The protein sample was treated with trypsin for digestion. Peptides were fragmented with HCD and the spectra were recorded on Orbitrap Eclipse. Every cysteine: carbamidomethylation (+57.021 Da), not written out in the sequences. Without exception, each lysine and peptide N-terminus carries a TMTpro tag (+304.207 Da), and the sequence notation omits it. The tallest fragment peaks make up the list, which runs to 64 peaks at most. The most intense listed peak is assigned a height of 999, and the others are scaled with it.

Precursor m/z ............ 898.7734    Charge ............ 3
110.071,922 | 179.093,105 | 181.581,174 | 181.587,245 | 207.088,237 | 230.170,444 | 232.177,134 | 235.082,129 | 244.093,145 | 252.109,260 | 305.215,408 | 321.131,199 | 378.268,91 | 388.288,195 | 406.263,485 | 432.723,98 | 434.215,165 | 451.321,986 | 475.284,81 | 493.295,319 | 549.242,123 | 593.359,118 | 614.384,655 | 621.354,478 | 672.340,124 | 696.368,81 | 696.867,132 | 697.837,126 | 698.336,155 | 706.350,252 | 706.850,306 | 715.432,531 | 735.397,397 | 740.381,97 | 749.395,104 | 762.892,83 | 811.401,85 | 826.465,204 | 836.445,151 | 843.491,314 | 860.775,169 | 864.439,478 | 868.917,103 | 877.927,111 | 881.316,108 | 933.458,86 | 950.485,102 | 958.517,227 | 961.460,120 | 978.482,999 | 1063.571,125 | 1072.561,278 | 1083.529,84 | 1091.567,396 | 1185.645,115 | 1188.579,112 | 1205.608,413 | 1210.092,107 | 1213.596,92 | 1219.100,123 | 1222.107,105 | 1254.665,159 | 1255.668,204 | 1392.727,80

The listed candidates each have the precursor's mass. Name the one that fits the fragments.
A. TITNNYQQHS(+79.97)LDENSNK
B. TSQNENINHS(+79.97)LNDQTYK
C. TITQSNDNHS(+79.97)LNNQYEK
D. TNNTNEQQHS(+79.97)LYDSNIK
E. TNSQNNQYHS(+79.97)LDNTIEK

B, namely TSQNENINHS(+79.97)LNDQTYK.

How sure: near certain
Ions assigned: imm(H) 110.071, int. NE 244.093, int. NH 252.109, intact tag 305.215, a1 378.268, b1 406.263, y1 451.321, b2-H2O 475.284, b2 493.295, a3 593.359, y2 614.384, b3 621.354, y9-H3PO4++ 696.368, y9-H3PO4++ 13C 696.867, b10-H3PO4++ 706.350, b10-H3PO4++ 13C 706.850, y3 715.432, b4 735.397, b11-H3PO4++ 762.892, y4-NH3 826.465, a5 836.445, y4 843.491, b5 864.439, a6 950.485, y5 958.517, b6-NH3 961.460, b6 978.482, a7 1063.571, y6 1072.561, b7 1091.567, y7 1185.645, b8-NH3 1188.579, b8 1205.608, y8-H3PO4 1254.665, y8-H3PO4 13C 1255.668